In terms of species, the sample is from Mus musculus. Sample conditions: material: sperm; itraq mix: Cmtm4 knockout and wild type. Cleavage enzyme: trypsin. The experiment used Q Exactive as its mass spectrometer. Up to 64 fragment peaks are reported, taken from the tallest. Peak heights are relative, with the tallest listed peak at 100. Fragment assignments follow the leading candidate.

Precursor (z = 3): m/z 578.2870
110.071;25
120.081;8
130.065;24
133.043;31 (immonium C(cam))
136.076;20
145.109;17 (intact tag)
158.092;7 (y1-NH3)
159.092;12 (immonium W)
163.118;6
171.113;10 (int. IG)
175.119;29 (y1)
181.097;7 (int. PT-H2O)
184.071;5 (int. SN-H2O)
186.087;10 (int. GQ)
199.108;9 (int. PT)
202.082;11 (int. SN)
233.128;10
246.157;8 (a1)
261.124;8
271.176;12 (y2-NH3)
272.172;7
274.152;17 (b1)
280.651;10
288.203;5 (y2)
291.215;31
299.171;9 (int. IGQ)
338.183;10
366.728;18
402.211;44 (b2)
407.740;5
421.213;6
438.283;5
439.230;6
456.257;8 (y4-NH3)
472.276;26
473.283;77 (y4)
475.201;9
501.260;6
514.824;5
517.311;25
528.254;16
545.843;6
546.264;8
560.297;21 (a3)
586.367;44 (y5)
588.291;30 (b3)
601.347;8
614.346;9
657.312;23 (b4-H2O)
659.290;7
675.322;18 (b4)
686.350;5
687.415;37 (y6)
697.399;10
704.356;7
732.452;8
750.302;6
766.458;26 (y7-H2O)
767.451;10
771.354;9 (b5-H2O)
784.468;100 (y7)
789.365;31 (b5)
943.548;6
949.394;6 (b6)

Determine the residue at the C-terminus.
Arginine, i.e. R.

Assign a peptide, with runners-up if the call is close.
(itraq4)-EQWSNC(cam)PTIGQIR (0.99)